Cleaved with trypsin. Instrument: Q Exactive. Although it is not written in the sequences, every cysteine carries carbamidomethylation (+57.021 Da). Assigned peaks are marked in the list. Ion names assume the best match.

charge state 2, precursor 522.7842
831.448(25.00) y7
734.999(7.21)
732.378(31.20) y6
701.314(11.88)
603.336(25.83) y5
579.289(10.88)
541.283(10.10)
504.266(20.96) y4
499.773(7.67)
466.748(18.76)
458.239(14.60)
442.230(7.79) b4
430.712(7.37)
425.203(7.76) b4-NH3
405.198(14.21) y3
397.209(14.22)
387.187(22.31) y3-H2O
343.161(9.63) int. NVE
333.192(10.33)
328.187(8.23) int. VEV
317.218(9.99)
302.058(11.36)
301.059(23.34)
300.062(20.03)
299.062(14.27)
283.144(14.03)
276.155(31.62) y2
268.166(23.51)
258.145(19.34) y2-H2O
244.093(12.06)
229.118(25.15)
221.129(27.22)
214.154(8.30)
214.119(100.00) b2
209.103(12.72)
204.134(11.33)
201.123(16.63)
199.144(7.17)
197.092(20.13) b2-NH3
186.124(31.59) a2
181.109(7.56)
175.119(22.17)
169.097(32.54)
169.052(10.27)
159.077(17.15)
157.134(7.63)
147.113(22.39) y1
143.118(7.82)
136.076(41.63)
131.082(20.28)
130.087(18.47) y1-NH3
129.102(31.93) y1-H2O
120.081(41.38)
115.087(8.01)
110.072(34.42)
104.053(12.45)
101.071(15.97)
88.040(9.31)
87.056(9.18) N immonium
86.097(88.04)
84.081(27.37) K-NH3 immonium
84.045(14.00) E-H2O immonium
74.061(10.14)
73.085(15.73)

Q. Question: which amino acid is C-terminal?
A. Residue: lysine (K).

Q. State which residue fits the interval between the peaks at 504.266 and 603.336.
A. Measured gap 99.070 versus residue mass 99.068: a match to valine (V).

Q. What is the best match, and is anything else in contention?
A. VNVEVVEEK, probability 99%